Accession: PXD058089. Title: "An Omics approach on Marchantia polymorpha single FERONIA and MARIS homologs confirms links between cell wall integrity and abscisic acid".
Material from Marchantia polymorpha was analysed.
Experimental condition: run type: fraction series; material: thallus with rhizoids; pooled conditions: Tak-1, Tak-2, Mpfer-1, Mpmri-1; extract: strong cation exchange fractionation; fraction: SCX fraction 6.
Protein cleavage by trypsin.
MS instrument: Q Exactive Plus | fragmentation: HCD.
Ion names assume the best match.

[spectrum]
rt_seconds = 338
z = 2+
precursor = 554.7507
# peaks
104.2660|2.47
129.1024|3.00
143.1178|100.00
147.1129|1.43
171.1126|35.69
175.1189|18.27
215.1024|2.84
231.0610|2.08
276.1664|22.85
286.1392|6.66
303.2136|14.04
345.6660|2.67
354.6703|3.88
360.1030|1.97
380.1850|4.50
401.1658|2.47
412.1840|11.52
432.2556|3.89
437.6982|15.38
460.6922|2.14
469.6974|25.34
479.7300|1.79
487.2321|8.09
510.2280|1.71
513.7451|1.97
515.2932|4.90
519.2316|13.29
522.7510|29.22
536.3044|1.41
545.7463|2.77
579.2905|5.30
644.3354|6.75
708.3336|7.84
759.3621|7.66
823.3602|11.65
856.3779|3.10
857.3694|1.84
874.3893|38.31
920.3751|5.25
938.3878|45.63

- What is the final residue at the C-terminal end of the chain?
  Arginine (R).

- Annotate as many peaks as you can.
  a2+	143.1178
b2+	171.1126
y1+	175.1189
int(VD)	215.1024
int(DD)	231.0610
b3+	286.1392
y2+	303.2136
y5-H2O++	345.6660
y5++	354.6703
int(DDE)	360.1030
y6-CH4SO++	380.1850
b4+	401.1658
y6++	412.1840
y3+	432.2556
y7-CH4SO++	437.6982
y7-H2O++	460.6922
y7++	469.6974
y8-CH4SO++	487.2321
y8-H2O++	510.2280
y4-CH4SO+	515.2932
y8++	519.2316
precursor-CH4SO++	522.7510
precursor-H2O++	545.7463
y4+	579.2905
y5-CH4SO+	644.3354
y5+	708.3336
y6-CH4SO+	759.3621
y6+	823.3602
y7-CH4SO+	874.3893
y7-H2O+	920.3751
y7+	938.3878

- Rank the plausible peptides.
    AVDDEM[+15.9949]EKR: 99%

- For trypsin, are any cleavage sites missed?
  It contains 1, located after K8.

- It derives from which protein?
  protein-disulfide reductase (Mp_3g20240, A0AAF6B2V3), residues 519 to 527 (not unique: other genes encoding it, 1).

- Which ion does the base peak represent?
  m/z 143.1178 represents a2+, namely the first 2 residues (AV), charge 1+, minus CO.

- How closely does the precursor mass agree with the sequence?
  The expected m/z is 554.7506, making the error +0.2 ppm.